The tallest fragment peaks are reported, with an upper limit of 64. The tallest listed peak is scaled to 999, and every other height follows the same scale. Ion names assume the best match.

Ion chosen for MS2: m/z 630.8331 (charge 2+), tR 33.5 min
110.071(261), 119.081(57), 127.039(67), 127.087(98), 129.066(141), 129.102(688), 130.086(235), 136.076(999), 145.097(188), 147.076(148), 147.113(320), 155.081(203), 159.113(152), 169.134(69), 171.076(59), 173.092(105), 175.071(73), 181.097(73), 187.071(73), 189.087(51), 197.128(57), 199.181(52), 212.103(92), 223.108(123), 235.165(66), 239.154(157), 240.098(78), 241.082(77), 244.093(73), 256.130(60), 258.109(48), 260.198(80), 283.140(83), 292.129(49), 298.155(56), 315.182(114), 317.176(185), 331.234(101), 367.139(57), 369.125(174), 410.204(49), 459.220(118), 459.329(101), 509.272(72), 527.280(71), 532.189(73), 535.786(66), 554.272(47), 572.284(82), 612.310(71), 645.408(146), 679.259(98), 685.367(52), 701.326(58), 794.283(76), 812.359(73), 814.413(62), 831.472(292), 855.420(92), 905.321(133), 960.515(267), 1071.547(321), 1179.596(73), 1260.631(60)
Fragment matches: y1-H2O 129.102, y9-NH3 1071.547, y1 147.113, y7 831.472, y8 960.515, y1-NH3 130.086, b2-H2O 155.081, a2 145.097, y5 645.408, b2 173.092, y3 331.234, y4 459.329, b3-H2O 283.140, y2 260.198, y9-H2O^2 535.786
Best candidate: ATQEGEWKALK
Match confidence: secure, 99%
Formula: C56H89N15O18
Calculated mass: 1259.6510 Da
Precursor mass error: +0.5 ppm
Share of listed intensity explained: 38%
Protein match: Nucleolar protein 14 (NOP14, P78316)
Observed mass: 1259.652 Da

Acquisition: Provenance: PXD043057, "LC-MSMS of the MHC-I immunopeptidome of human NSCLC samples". The material is from Homo sapiens. Recorded for this sample: material: lung tumor tissue; clinical group: non-small cell lung carcinoma; extract: MHC class I immunoprecipitation (W6/32), eluted peptides. Take into account that no protease digestion was applied to these peptides. Which instrument? orbitrap.